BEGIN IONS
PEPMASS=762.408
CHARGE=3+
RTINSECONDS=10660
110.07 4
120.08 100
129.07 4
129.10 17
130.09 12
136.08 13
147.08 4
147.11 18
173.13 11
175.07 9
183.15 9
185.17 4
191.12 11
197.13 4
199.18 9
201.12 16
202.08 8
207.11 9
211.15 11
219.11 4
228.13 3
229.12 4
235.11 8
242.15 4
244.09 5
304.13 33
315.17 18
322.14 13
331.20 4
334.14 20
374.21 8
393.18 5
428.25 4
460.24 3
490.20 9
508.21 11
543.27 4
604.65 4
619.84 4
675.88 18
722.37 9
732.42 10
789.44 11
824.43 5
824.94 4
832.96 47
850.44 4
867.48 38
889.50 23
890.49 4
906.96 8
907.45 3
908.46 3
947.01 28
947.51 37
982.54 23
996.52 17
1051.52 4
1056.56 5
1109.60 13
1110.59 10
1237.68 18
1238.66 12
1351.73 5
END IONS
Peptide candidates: {"SSFADISNLLQIEPRNGPAQK": "99%"}
Chemical formula: C99H161N29O33
Monoisotopic mass: 2284.1812 Da
Observed mass: 2284.202 Da
Order taken from the database: L10-Q11, P14-Q20
Fragment assignments:
120.08,immonium F
129.10,y1-H2O
130.09,y1-NH3
147.08,a2
147.11,y1
173.13,IS-CO internal
175.07,b2
191.12,FA-CO internal
201.12,IS internal
202.08,SN internal
207.11,SF-CO internal
219.11,FA internal
228.13,NL internal
229.12,DI internal
235.11,SF internal
242.15,LQ internal
304.13,b3-H2O
315.17,ISN internal
322.14,b3
334.14,FAD internal
393.18,b4
428.25,ISNL internal
490.20,b5-H2O
508.21,b5
675.88,y12++
732.42,y13++
789.44,y14++
832.96,y15++
867.48,y8
889.50,y16++
947.01,y17++
947.51,y17++ isotope
982.54,y18++
996.52,y9
1109.60,y10

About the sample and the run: organism=Homo sapiens. Conditions of this sample: method: Q Exactive, LC-MS/MS. For digestion, trypsin was used. Which fragmentation method? HCD.